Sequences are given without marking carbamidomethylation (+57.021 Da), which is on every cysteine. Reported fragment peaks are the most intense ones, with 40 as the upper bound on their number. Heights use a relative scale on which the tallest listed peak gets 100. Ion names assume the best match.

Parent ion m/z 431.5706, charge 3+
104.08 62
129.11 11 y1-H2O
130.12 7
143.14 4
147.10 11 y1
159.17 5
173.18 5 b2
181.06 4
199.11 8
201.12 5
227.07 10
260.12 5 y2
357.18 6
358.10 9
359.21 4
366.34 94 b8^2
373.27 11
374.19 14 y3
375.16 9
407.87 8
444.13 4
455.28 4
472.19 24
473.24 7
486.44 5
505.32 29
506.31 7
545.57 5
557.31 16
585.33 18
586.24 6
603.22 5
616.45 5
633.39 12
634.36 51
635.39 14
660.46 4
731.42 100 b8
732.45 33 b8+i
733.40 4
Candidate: ATLPHPGGSTNLK 70%
Neutral mass: 1291.690 Da

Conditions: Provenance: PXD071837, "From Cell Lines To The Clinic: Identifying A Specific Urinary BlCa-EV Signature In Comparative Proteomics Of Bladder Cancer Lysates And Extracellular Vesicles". Species of origin: Homo sapiens. Enzymatic digestion was performed using trypsin. Fragmentation was carried out by HCD, with Orbitrap Eclipse as the instrument. Low-resolution MS/MS; allow 0.5 m/z on fragment masses.